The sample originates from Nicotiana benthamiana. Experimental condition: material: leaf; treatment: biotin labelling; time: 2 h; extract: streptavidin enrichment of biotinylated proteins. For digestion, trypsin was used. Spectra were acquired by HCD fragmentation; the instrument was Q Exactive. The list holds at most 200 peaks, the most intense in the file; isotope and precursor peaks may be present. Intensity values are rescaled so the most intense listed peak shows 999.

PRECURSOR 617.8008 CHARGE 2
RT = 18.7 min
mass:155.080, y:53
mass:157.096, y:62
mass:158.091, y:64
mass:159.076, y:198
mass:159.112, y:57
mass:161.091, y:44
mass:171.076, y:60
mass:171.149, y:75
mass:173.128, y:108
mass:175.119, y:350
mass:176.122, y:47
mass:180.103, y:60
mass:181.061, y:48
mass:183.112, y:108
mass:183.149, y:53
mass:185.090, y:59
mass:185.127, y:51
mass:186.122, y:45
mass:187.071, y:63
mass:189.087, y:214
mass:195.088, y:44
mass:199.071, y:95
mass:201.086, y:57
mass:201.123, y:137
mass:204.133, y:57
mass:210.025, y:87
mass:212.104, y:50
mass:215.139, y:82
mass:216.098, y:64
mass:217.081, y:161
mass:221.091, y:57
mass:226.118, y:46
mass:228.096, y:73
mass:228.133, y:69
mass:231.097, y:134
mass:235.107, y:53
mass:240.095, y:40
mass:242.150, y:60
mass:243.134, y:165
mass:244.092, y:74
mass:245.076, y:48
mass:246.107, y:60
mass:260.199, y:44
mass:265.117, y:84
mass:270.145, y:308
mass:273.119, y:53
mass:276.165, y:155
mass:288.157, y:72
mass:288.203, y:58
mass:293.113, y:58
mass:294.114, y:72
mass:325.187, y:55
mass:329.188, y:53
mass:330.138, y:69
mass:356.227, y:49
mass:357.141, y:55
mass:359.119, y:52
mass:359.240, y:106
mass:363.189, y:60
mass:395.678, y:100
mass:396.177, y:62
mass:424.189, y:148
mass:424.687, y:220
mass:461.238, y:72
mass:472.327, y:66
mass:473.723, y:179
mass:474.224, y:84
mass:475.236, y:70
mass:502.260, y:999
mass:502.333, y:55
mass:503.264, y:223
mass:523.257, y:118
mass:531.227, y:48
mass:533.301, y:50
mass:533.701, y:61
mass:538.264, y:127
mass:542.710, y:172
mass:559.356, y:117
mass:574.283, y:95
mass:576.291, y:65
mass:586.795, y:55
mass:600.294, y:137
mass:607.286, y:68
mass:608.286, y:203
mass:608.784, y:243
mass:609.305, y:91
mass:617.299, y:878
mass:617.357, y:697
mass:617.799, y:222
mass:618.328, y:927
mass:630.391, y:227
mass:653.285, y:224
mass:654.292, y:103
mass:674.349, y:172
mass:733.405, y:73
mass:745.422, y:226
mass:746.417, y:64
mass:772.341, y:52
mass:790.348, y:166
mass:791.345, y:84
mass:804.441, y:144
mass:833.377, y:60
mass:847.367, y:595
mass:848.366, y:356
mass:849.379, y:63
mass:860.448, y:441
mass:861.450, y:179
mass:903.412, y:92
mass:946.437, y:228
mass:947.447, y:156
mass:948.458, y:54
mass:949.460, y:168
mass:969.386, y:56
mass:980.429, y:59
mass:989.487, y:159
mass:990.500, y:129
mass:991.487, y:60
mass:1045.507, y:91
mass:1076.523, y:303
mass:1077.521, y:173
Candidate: SASEDDASIALR
Certainty: 99%
Modified residues: none
Formula: C49H83N15O22
Mass error: +2.7 ppm
Bond coverage: 11 of 11
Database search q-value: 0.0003
Stretches of unproven order: none
Ion assignments: 175.119 is y1, 288.203 is y2, 359.240 is y3, 472.327 is y4, 559.356 is y5, 630.391 is y6, 745.422 is y7, 860.448 is y8, 989.487 is y9, 1076.523 is y10, 574.283 is y11 2+, 159.076 is b2, 246.107 is b3, 158.091 is y1-NH3, 228.096 is b3-H2O, 357.141 is b4-H2O, 617.799 is precursor 2+, 176.122 is y1 13C, 861.450 is y8 13C, 1077.521 is y10 13C